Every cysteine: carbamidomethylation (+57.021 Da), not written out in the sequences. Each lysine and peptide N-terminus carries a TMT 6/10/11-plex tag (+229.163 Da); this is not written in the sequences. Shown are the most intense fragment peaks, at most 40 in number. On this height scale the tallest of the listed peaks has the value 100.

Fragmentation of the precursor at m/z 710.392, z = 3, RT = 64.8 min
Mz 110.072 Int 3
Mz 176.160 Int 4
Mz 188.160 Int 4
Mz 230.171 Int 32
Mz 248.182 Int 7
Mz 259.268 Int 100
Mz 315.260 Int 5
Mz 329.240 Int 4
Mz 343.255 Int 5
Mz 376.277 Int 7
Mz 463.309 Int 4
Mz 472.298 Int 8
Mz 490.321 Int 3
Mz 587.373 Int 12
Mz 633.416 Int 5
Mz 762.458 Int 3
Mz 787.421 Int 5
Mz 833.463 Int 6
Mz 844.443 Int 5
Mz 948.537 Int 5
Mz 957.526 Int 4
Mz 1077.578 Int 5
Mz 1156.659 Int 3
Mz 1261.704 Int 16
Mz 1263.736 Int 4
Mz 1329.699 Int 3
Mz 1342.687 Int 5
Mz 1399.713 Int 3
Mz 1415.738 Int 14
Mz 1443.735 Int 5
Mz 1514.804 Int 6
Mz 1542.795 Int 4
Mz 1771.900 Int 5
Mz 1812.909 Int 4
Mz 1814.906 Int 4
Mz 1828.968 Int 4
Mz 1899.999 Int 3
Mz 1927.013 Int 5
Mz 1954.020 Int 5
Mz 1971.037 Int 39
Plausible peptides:
- AGETVLGTSFQTVPGGK with a sodium ion in place of a proton (+21.982 Da); the site is not settled (40%)
- none of these (60%)
Fragment annotation: 230.171 -> whole tag | 376.277 -> y1 | 490.321 -> y3 | 587.373 -> y4 | 1342.687 -> b11 | 1415.738 -> a12 | 1443.735 -> b12 | 1514.804 -> a13 | 1542.795 -> b13 | 1828.968 -> y16

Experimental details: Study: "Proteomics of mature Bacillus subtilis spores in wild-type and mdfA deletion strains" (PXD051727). Taxonomy: Bacillus subtilis PY79. Conditions of this sample: strain: PY79; material: mature spores; extract: high pH reversed-phase peptide fraction; fraction: 5. Digestion protease: trypsin. The data come from Orbitrap Fusion.